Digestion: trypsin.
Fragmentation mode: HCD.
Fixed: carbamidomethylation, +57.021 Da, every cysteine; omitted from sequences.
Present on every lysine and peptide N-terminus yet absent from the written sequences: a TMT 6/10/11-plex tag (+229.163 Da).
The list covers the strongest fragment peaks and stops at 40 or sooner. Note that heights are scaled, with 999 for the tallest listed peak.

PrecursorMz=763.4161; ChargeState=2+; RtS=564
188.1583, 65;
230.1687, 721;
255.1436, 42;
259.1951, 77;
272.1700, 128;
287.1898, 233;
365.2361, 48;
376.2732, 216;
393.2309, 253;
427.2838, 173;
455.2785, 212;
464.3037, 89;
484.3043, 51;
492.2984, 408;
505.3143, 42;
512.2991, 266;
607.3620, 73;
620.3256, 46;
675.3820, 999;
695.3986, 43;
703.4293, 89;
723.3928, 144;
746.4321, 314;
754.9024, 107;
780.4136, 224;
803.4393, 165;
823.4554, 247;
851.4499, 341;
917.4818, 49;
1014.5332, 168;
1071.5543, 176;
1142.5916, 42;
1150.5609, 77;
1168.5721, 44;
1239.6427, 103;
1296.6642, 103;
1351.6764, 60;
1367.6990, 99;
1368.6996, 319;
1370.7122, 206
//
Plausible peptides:
  GPAGPNGAP[Oxidation]GEK (confidence 75%)
Annotation: 230.1687 is tag ion; 259.1951 is a1; 287.1898 is b1; 376.2732 is y1; 427.2838 is a3; 455.2785 is b3; 484.3043 is a4; 505.3143 is y2; 512.2991 is b4; 620.3256 is y11 2+; 675.3820 is y4; 695.3986 is a6; 723.3928 is b6; 754.9024 is p-NH3 2+; 780.4136 is b7; 803.4393 is y6; 823.4554 is a8; 851.4499 is b8; 917.4818 is y7; 1014.5332 is y8; 1071.5543 is y9; 1142.5916 is y10; 1150.5609 is b11; 1239.6427 is y11